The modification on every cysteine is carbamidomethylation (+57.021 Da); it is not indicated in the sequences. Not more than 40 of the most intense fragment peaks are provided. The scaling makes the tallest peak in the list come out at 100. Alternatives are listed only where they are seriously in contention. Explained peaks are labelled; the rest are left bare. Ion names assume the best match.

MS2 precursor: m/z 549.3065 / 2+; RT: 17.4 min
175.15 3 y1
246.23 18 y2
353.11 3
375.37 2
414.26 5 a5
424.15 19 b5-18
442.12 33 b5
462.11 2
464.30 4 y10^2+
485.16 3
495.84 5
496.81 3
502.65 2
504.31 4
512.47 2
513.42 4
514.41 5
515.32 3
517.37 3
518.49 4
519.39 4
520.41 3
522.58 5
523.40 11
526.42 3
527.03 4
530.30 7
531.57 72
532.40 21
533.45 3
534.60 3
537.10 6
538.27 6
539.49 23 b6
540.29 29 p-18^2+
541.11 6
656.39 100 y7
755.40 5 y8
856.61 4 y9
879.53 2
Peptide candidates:
- VAATVPGQAGAR | 99%
Modified residues: none
Theoretical neutral mass: 1096.5989 Da
Mass error: -0.4 ppm
Intensity explained: 55%
Bond coverage: 7 of 11
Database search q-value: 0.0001

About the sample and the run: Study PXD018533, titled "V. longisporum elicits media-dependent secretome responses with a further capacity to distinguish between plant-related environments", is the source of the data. Taxon: Verticillium longisporum. Sample conditions: strain: Vl43; material: culture supernatant (exoproteome); medium: simulated xylem medium; time: 4 days in test medium after 4 days pre-culture. Digest: trypsin. How were the spectra acquired? On LTQ Orbitrap Velos, using CID. Fragment masses are of low resolution, good to about 0.5 m/z.